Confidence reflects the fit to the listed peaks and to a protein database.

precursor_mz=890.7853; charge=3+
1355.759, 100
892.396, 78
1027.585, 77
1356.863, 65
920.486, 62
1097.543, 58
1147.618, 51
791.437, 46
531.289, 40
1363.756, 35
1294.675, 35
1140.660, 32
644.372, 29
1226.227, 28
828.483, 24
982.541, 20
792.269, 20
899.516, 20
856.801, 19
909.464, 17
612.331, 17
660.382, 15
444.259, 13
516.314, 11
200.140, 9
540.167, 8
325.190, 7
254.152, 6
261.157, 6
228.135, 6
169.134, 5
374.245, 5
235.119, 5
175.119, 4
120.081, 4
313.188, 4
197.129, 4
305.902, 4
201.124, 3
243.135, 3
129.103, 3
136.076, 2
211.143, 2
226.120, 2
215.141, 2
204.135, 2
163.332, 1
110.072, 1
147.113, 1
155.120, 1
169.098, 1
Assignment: HPGALAIMDDAGNLFNLEFLSPATR (probable)
Modified residues: none
Elemental formula: C119H184N32O36S
Monoisotopic mass: 2669.3272 Da
Bonds covered: 10 of 24
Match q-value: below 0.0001
Source protein: DNA-directed RNA polymerase subunit (BN1205_104680, V4YU85)
Residues: 688-712
Measured neutral mass: 2669.334 Da
Identified fragments:
H immonium	110.072
F immonium	120.081
y1	175.119
int PGA	226.120
b2	235.119
int GALA	313.188
y4	444.259
y5	531.289
y6	644.372
b7	660.382
b8	791.437
y8	920.486
y10	1147.618
y11	1294.675
Further peaks fit a co-eluting peptide: NLPVGSALQAALQAALGGK (2+), giving y1 147.113, y2 204.135, b2 228.135, y3 261.157, b3 325.190, y6 516.314, y11 1027.585, y15 1355.759

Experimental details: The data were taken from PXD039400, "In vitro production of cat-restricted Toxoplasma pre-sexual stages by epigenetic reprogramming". Species in the dataset: Homo sapiens and Toxoplasma gondii RH. Recorded for this sample: strain: RH AP2XII-1 mAID / AP2XI-2 mAID; material: infected human foreskin fibroblast cells; genotype: AP2XII-1 and AP2XI-2 conditional double knockdown (auxin-inducible degron); treatment: indole-3-acetic acid (AP2 depletion); time: 48 h; medium: DMEM with 10% fetal bovine serum. Proteins were proteolysed with trypsin. Measured on Q Exactive HF.